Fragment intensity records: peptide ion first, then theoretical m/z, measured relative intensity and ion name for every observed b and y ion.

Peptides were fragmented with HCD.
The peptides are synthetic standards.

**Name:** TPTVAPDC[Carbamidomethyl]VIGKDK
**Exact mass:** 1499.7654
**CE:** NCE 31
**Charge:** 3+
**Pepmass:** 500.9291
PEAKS
    (147.113 0.216) = y1
    (199.108 0.347) = b2
    (262.140 0.175) = y2
    (280.674 0.141) = y5++
    (300.155 0.077) = b3
    (330.208 0.033) = y6++
    (390.235 0.087) = y3
    (399.224 0.078) = b4
    (410.223 0.144) = y7++
    (447.256 0.736) = y4
    (467.737 0.025) = y8++
    (470.261 0.340) = b5
    (516.263 1.000) = y9++
    (551.782 0.811) = y10++
    (560.340 0.976) = y5
    (567.314 0.016) = b6
    (601.316 0.356) = y11++
    (651.840 0.296) = y12++
    (659.409 0.234) = y6
    (682.341 0.181) = b7
    (700.366 0.083) = y13++
    (819.439 0.119) = y7
    (842.371 0.157) = b8
    (934.466 0.105) = y8
    (941.440 0.056) = b9
    (1031.519 0.295) = y9
    (1102.556 0.163) = y10
    (1201.625 0.017) = y11
//

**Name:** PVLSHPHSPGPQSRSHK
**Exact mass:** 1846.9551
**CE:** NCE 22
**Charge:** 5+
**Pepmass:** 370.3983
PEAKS
    (147.113 0.162) = y1
    (197.128 0.256) = b2
    (256.810 0.185) = b7+++
    (267.655 0.229) = b5++
    (280.488 0.180) = y7+++
    (285.821 0.444) = b8+++
    (310.213 0.056) = b3
    (331.846 0.653) = y9+++
    (337.179 0.440) = b10+++
    (360.856 0.295) = y10+++
    (371.204 0.533) = y3
    (371.701 0.180) = y6++
    (384.711 0.849) = b7++
    (406.543 0.082) = y11+++
    (420.228 1.000) = y7++
    (428.227 0.673) = b8++
    (438.894 0.349) = y12+++
    (448.738 0.660) = y8++
    (497.265 0.978) = y9++
    (505.264 0.298) = b10++
    (513.591 0.109) = y14+++
    (534.303 0.092) = b5
    (540.781 0.106) = y10++
    (551.285 0.058) = y15+++
    (614.337 0.064) = y5
//

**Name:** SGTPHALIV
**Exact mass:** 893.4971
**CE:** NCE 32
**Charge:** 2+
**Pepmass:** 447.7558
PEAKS
    (118.086 0.719) = y1
    (145.061 0.134) = b2
    (231.170 0.414) = y2
    (240.614 0.030) = b5++
    (246.108 0.107) = b3
    (276.132 0.055) = b6++
    (276.679 0.084) = y5++
    (480.220 0.117) = b5
    (551.257 0.606) = b6
    (552.350 0.216) = y5
    (649.403 0.132) = y6
    (664.341 1.000) = b7
    (777.425 0.192) = b8
//

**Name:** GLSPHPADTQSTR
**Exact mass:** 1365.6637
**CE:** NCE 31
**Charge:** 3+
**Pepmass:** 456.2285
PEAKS
    (171.113 0.333) = b2
    (175.119 0.160) = y1
    (258.145 0.059) = b3
    (363.199 0.212) = y3
    (438.215 0.450) = y8++
    (438.714 0.219) = b9++
    (491.257 0.175) = y4
    (492.257 0.095) = b5
    (506.744 1.000) = y9++
    (546.259 0.061) = b11++
    (555.270 0.126) = y10++
    (592.305 0.210) = y5
    (598.786 0.398) = y11++
    (707.332 0.117) = y6
    (778.369 0.136) = y7
    (875.422 0.819) = y8
    (876.421 0.362) = b9
    (1012.481 0.078) = y9
//

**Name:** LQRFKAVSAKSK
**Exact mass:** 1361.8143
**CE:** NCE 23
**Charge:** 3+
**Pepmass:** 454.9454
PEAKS
    (147.113 0.099) = y1
    (234.145 0.148) = y2
    (242.150 0.063) = b2
    (260.658 0.026) = y5++
    (310.192 0.184) = y6++
    (337.211 0.539) = b5++
    (345.711 0.325) = y7++
    (362.240 0.069) = y3
    (372.729 0.644) = b6++
    (398.251 0.063) = b3
    (409.758 0.049) = y8++
    (422.264 1.000) = b7++
    (433.277 0.178) = y4
    (465.780 0.143) = b8++
    (501.298 0.064) = b9++
    (520.309 0.912) = y5
    (545.319 0.070) = b4
    (561.343 0.148) = y10++
    (565.346 0.407) = b10++
    (608.862 0.195) = b11++
    (619.377 0.351) = y6
    (673.414 0.310) = b5
    (690.414 0.361) = y7
    (744.452 0.108) = b6
//

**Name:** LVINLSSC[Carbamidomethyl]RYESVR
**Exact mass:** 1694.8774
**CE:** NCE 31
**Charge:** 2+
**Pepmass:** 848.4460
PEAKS
    (175.119 1.000) = y1
    (213.160 0.637) = b2
    (326.244 0.053) = b3
    (361.219 0.632) = y3
    (440.287 0.276) = b4
    (490.262 0.050) = y4
    (528.748 0.053) = y8++
    (553.371 0.086) = b5
    (628.806 0.058) = y10++
    (653.325 0.179) = y5
    (685.828 0.053) = y11++
    (742.370 0.184) = y12++
    (791.904 0.097) = y13++
    (1043.567 0.077) = b9
    (1335.673 0.378) = b11
    (1521.773 0.203) = b13
//

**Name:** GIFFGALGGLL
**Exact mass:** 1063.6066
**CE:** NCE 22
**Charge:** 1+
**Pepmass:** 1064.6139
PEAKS
    (318.181 0.023) = b3
    (359.229 0.012) = y4
    (465.250 0.020) = b4
    (472.313 0.132) = y5
    (522.271 0.024) = b5
    (543.350 0.070) = y6
    (593.308 0.341) = b6
    (600.372 0.157) = y7
    (706.392 0.521) = b7
    (747.440 0.161) = y8
    (763.414 0.348) = b8
    (820.435 0.521) = b9
    (894.508 0.178) = y9
    (933.519 1.000) = b10
//

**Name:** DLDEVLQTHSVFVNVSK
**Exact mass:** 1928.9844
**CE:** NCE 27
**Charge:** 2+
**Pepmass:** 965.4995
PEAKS
    (147.113 0.189) = y1
    (229.118 0.216) = b2
    (234.145 0.892) = y2
    (333.213 0.289) = y3
    (344.145 0.568) = b3
    (447.256 0.745) = y4
    (473.188 1.000) = b4
    (508.780 0.023) = y9++
    (526.256 0.040) = b9++
    (546.325 0.284) = y5
    (559.304 0.026) = y10++
    (572.256 0.825) = b5
    (619.307 0.028) = b11++
    (623.333 0.065) = y11++
    (679.875 0.428) = y12++
    (685.340 0.360) = b6
    (692.841 0.079) = b12++
    (693.393 0.498) = y6
    (729.409 0.270) = y13++
    (742.375 0.081) = b13++
    (792.461 0.163) = y7
    (793.930 0.371) = y14++
    (799.396 0.132) = b14++
    (813.399 0.112) = b7
    (848.931 0.155) = b15++
    (851.444 0.252) = y15++
    (879.493 0.464) = y8
    (892.447 0.043) = b16++
    (907.986 0.155) = y16++
    (914.447 0.165) = b8
    (1016.552 0.647) = y9
    (1051.505 0.141) = b9
    (1117.600 0.780) = y10
    (1138.537 0.185) = b10
    (1237.606 0.354) = b11
    (1245.659 0.592) = y11
    (1358.743 0.621) = y12
    (1384.674 0.323) = b12
    (1457.811 0.088) = y13
    (1483.743 0.389) = b13
    (1586.854 0.027) = y14
    (1597.786 0.177) = b14
    (1696.854 0.230) = b15
    (1783.886 0.040) = b16
//

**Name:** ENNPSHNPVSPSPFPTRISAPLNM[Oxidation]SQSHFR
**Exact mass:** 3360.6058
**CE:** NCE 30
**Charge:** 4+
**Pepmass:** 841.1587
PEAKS
    (175.119 0.734) = y1
    (244.093 0.333) = b2
    (322.187 0.220) = y2
    (445.691 0.183) = b8++
    (454.706 0.308) = y7++
    (546.278 0.496) = y4
    (587.268 0.193) = b11++
    (616.796 0.214) = y10++
    (674.337 0.459) = y5
    (701.358 0.169) = y18+++
    (761.369 1.000) = y6
    (793.322 0.974) = b7
    (908.404 0.304) = y7
    (929.473 0.526) = y16++
    (986.487 0.209) = b18++
    (989.444 0.370) = b9
    (1022.447 0.361) = y8
    (1051.534 0.868) = y18++
    (1065.522 0.334) = b20++
    (1076.476 0.344) = b10
    (1143.576 0.428) = y20++
    (1187.092 0.386) = y21++
    (1260.560 0.212) = b12
//

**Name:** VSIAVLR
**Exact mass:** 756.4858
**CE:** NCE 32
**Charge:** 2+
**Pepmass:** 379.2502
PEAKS
    (175.119 0.368) = y1
    (187.108 0.228) = b2
    (286.200 0.012) = y5++
    (288.203 0.099) = y2
    (300.192 0.010) = b3
    (371.229 0.048) = b4
    (387.271 0.246) = y3
    (458.309 0.999) = y4
    (571.393 0.743) = y5
    (658.425 1.000) = y6
//

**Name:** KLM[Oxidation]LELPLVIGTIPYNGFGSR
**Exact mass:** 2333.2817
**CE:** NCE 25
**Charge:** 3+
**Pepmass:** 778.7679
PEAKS
    (175.119 0.006) = y1
    (242.186 0.003) = b2
    (262.151 0.002) = y2
    (319.172 0.011) = y3
    (389.222 0.005) = b3
    (421.246 0.045) = b7++
    (449.214 0.216) = y8++
    (466.241 0.004) = y4
    (477.788 0.035) = b8++
    (502.306 0.007) = b4
    (505.756 0.028) = y9++
    (523.262 0.019) = y5
    (527.322 0.205) = b9++
    (583.865 0.128) = b10++
    (612.375 0.094) = b11++
    (631.348 0.022) = b5
    (637.305 0.024) = y6
    (641.333 0.013) = y12++
    (662.899 0.073) = b12++
    (719.441 0.005) = b13++
    (744.432 0.070) = b6
    (800.369 0.021) = y7
    (897.421 1.000) = y8
    (954.569 0.108) = b8
    (1010.505 0.029) = y9
    (1053.638 0.185) = b9
    (1111.553 0.030) = y10
    (1166.722 0.028) = b10
    (1168.575 0.054) = y11
    (1223.743 0.010) = b11
    (1281.659 0.014) = y12
    (1324.791 0.014) = b12
    (1437.875 0.016) = b13
//

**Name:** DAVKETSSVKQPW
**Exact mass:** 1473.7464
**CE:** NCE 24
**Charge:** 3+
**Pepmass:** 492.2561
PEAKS
    (187.071 0.428) = b2
    (205.097 0.383) = y1
    (279.655 0.015) = y4++
    (286.140 0.142) = b3
    (302.150 1.000) = y2
    (322.666 0.063) = b6++
    (329.190 0.153) = y5++
    (366.182 0.046) = b7++
    (372.706 0.152) = y6++
    (409.698 0.020) = b8++
    (414.235 0.030) = b4
    (416.222 0.024) = y7++
    (430.208 0.101) = y3
    (459.232 0.026) = b9++
    (523.280 0.055) = b10++
    (543.277 0.110) = b5
    (558.303 0.883) = y4
    (587.309 0.772) = b11++
    (595.314 0.239) = y10++
    (635.836 0.618) = b12++
    (644.325 0.310) = b6
    (644.848 0.699) = y11++
    (657.372 0.361) = y5
    (680.367 0.046) = y12++
    (731.357 0.259) = b7
    (744.404 0.341) = y6
    (818.389 0.239) = b8
    (831.436 0.044) = y7
    (917.457 0.112) = b9
    (1045.552 0.150) = b10
    (1061.526 0.024) = y9
//

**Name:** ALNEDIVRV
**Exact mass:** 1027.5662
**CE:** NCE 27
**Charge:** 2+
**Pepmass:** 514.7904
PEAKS
    (118.086 0.011) = y1
    (185.128 0.272) = b2
    (274.187 0.140) = y2
    (299.171 0.092) = b3
    (373.256 0.157) = y3
    (422.730 0.159) = y7++
    (428.214 0.042) = b4
    (456.251 0.027) = b8++
    (479.272 0.058) = y8++
    (486.340 0.156) = y4
    (543.241 0.035) = b5
    (601.367 0.381) = y5
    (656.325 0.021) = b6
    (730.409 0.298) = y6
    (844.452 1.000) = y7
    (911.495 0.008) = b8
    (957.536 0.016) = y8
//

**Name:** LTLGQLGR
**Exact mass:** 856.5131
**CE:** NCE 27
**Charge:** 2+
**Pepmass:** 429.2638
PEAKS
    (175.119 0.011) = y1
    (215.139 0.304) = b2
    (322.198 0.010) = y6++
    (372.722 0.130) = y7++
    (530.305 0.008) = y5
    (643.389 1.000) = y6
    (744.436 0.382) = y7
//